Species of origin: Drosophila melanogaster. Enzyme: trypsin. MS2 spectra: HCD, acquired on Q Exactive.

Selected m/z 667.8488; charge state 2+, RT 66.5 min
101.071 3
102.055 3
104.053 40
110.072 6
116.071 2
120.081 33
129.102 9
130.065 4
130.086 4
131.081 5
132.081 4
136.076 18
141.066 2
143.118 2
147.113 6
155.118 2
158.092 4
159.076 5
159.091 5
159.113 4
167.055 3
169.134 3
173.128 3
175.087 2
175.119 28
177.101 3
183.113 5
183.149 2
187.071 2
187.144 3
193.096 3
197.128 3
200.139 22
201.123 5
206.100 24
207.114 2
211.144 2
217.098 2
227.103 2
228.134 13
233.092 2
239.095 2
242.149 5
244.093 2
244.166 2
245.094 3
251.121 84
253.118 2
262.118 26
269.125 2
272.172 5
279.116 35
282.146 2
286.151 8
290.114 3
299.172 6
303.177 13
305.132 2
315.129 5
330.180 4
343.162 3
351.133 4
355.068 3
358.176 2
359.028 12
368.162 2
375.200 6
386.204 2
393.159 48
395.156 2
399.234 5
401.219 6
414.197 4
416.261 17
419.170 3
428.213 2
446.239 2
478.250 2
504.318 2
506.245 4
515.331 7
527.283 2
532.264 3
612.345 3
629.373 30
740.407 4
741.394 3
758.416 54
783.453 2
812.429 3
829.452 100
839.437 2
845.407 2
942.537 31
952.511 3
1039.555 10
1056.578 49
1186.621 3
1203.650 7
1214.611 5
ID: MFNLAENVLQR 99%
Modifications: none | Calculated monoisotopic mass: 1333.6813 Da | Mass error: +1.3 ppm | Matched intensity: 76% | Cleavages seen: 10 of 10 | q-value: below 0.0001 | Precursor neutral mass: 1333.683 Da
Ion assignments:
101.071	Imm-Q
102.055	Imm-E
104.053	Imm-M
120.081	Imm-F
158.092	y1-NH3
175.119	y1
200.139	internal NL-CO
228.134	internal NL
242.149	internal LQ
244.093	internal EN
251.121	a2
262.118	internal FN
279.116	b2
286.151	y2-NH3
299.172	internal NLA
303.177	y2
315.129	internal AEN
343.162	internal ENV
375.200	internal FNL
393.159	b3
399.234	y3-NH3
414.197	internal AENV
416.261	y3
428.213	internal NLAE
446.239	internal FNLA
478.250	a4
506.245	b4
515.331	y4
612.345	y5-NH3
629.373	y5
740.407	y6-H2O
741.394	y6-NH3
758.416	y6
812.429	y7-NH3
829.452	y7
942.537	y8
1039.555	y9-NH3
1056.578	y9
1186.621	y10-NH3
1203.650	y10